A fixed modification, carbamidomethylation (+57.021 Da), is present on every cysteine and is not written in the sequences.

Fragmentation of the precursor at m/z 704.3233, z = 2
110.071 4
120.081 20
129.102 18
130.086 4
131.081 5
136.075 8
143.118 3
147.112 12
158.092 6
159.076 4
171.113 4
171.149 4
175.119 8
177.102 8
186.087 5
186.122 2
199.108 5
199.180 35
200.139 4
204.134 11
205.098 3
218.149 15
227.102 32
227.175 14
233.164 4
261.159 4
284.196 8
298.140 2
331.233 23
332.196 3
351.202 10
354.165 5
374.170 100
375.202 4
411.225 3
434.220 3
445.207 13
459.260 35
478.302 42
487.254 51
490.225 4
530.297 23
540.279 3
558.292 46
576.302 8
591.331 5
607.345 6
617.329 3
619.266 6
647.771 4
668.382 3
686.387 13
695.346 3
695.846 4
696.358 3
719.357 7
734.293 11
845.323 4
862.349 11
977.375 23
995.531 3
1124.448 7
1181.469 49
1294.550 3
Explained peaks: 175.119: y1, 375.202: y3, 490.225: y4, 619.266: y5, 734.293: y6, 862.349: y7, 977.375: y8, 1124.448: y9, 1181.469: y10, 1294.550: y11, 647.771: y11^2, 227.175: b2, 284.196: b3, 158.092: y1-NH3, 845.323: y7-NH3, 199.180: a2, 120.081: Imm-F
Top hit: LLGFDQDEDAER, confident
Molecular formula: C59H90N16O24
Bond coverage: 10 of 11
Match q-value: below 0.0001
Neutral mass: 1406.632 Da

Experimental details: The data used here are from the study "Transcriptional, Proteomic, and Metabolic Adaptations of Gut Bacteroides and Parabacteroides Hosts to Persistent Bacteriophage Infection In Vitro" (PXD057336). Cleavage enzyme: trypsin. Mass spectrometer Orbitrap Exploris 480, fragmentation HCD.